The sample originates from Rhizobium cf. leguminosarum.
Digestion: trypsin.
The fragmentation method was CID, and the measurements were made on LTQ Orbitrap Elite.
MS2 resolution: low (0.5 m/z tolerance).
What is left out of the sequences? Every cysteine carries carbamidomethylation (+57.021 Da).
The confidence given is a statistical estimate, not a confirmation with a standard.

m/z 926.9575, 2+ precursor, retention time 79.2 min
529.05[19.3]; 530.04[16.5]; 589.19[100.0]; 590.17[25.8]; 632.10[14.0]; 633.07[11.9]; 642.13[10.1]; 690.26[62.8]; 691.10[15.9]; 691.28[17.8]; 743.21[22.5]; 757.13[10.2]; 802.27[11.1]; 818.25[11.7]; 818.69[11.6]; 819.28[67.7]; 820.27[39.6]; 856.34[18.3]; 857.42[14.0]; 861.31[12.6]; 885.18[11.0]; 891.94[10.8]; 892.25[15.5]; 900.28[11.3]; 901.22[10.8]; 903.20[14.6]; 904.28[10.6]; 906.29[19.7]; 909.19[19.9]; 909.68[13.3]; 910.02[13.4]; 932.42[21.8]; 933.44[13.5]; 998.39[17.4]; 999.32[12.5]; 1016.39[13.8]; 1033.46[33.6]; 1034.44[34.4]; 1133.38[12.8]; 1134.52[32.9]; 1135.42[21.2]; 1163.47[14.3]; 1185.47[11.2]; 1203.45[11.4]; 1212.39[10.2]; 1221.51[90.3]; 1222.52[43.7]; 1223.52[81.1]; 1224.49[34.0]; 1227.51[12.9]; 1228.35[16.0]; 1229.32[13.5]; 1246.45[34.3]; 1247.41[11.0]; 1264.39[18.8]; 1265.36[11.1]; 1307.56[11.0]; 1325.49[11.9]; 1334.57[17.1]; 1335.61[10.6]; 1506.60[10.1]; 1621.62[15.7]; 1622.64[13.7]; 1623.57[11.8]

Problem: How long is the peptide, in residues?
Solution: 17 amino acid residues.

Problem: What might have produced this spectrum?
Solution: MSQGDISTTIETPFIGR
Confidence: almost certain
Other candidates: nothing close

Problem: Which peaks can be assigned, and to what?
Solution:
589.19 y5+
590.17 y5+ 13C
632.10 b6+
690.26 y6+
691.10 y6+ 13C
802.27 b8-H2O+ or y7-NH3+
819.28 y7+
861.31 y16++
903.20 b9-H2O+
932.42 y8+
933.44 y8+ 13C
1016.39 b10-H2O+ or y9-NH3+
1033.46 y9+
1034.44 b10+
1134.52 y10+
1135.42 y10+ 13C
1163.47 b11+
1221.51 y11+
1222.52 y11+ 13C
1246.45 b12-H2O+
1264.39 b12+
1265.36 b12+ 13C
1334.57 y12+
1335.61 y12+ 13C
1506.60 y14+
1621.62 b15+
1622.64 b15+ 13C

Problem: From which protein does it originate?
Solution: Chemotaxis protein (A4A59_20275, A0A154II61, Rhizobium leguminosarum), residues 545 to 561; number of other genes with the same peptide: 21.

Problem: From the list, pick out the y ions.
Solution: y5, y6, y7, y8, y9, y10, y11, y12, y14 and y16.